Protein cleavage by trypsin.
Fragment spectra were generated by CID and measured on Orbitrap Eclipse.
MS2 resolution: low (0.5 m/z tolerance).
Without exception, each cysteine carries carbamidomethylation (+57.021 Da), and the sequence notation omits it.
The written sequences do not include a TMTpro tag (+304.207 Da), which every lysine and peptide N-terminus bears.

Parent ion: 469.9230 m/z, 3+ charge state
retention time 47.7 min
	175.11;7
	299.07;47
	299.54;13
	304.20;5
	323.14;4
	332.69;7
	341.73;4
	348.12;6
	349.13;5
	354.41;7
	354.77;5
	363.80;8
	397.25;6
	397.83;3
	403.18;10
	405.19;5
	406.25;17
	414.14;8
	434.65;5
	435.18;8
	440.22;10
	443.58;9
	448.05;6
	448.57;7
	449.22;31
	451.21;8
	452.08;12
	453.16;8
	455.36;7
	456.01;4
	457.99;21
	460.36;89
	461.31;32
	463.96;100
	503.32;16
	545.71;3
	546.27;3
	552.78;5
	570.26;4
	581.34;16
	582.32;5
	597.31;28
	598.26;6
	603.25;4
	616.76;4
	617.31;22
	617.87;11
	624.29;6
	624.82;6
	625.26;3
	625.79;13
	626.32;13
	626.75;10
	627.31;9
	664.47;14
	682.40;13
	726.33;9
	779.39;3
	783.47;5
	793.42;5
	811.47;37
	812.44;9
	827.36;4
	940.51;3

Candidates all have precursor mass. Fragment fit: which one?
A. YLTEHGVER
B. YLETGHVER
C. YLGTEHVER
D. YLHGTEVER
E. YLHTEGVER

Final answer: A, YLTEHGVER. Matched fragment ions of the b and y series: 17 for A, 13 for B, 10 for C, 10 for D and 11 for E.

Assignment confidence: near certain
Fragment matches: y1 = 175.11, y2 = 304.20, y3 = 403.18, y4 = 460.36, y5 = 597.31, y5++ = 299.07, y6 = 726.33, y6++ = 363.80, y7 = 827.36, y7++ = 414.14, y8 = 940.51, b2 = 581.34, b3 = 682.40, b4 = 811.47, b4++ = 406.25, b6++ = 503.32, b7++ = 552.78, b8++ = 617.31, b3-H2O = 664.47, b4-H2O = 793.42, b4-H2O++ = 397.25, a1 = 440.22, precursor-H2O+++ = 463.96, y4 isotope = 461.31, b2 isotope = 582.32, y5 isotope = 598.26, b4 isotope = 812.44